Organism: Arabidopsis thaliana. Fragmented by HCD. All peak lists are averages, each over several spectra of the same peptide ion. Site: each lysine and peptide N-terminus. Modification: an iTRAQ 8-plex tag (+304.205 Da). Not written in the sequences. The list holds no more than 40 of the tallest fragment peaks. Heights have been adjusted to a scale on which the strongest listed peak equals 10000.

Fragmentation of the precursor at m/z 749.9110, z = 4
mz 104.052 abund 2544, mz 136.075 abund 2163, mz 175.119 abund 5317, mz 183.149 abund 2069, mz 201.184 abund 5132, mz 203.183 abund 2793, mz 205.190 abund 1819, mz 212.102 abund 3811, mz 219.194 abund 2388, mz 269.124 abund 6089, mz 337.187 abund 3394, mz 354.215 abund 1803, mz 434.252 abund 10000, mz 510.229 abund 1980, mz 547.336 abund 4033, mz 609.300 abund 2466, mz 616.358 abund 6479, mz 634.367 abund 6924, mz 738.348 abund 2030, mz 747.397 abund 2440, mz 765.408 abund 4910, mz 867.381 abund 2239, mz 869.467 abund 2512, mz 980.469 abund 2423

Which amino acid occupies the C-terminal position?
Arginine (R)

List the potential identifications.
EISMPNGLLPLKDIEEVGYDR, confident, 99%

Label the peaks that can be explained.
434.252 → b1
634.367 → b3
616.358 → b3-H2O
269.124 → internal PNG
175.119 → y1
765.408 → b4
547.336 → b2
212.102 → internal PN
104.052 → imm. M
869.467 → y12 2+
609.300 → y5
747.397 → b4-H2O
980.469 → y8
867.381 → y7
136.075 → imm. Y
738.348 → y6
510.229 → y4

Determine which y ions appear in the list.
y1, y4, y5, y6, y7, y8 and y12.

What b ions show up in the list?
b1, b2, b3 and b4.

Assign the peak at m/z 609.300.
m/z 609.300 is identified as y5, representing the last 5 residues (VGYDR), charge 1+.